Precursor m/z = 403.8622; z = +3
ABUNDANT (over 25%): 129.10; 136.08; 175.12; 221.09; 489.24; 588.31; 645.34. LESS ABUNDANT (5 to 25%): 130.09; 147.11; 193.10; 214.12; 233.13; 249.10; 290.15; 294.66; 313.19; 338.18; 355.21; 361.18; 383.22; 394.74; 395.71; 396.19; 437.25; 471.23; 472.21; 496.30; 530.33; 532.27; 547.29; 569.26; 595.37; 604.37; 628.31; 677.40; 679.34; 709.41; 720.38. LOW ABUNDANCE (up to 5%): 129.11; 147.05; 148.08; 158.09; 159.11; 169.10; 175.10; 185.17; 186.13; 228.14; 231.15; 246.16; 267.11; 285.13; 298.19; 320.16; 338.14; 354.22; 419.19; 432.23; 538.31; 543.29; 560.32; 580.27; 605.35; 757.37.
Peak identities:
175.12  y1
472.21  y3
313.19  b3
158.09  y1-NH3
148.08  y2-NH3++
129.11  Imm-R
Best hit: SKPMFFC(cam)HR
P(correct): 0.35
Other possibilities: n/a
Precursor neutral mass: 1208.565 Da
Probable co-eluting peptide: YGVQADR, charge 2, m/z 404.70; its peaks: b2 221.09, y2 290.15, y3 361.18, y4 489.24, y5 588.31, y6 645.34

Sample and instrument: Sample source (organism): Homo sapiens. The enzyme used for digestion was trypsin. The instrument in this experiment was Q Exactive; ions were fragmented by HCD.